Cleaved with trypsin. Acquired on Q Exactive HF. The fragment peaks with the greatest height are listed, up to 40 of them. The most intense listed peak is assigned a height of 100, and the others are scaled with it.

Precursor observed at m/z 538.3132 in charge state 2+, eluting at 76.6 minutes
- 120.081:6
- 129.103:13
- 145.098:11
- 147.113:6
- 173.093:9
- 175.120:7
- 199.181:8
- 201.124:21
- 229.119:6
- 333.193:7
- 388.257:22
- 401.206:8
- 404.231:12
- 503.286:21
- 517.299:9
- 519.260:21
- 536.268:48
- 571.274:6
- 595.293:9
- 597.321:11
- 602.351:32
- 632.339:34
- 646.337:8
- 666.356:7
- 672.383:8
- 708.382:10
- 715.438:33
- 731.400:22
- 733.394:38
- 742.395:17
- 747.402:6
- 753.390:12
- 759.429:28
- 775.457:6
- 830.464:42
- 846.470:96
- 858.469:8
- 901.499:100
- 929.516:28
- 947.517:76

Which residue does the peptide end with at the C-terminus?
Lysine (K)

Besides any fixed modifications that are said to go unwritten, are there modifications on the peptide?
The answer is no.

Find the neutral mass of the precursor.
The value is 1074.612 Da, the product of (m/z − 1.00728) and 2.

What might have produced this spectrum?
KTLTLDAWK, 0.99

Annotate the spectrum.
y1-H2O: 129.103
y1: 147.113
y2: 333.193
TLDA internal: 401.206
y3: 404.231
y4: 519.260
y5: 632.339
b6: 672.383
y6: 733.394
y7: 846.470
b8: 929.516
y8: 947.517

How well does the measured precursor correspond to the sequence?
The error is +4.2 ppm relative to the theoretical m/z of 538.3109.

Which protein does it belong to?
threonine--tRNA ligase (BN1205_007520, B9Q2S1, Toxoplasma gondii), residues 832 to 840.

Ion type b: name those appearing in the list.
b6 and b8.

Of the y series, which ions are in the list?
y1, y2, y3, y4, y5, y6, y7 and y8.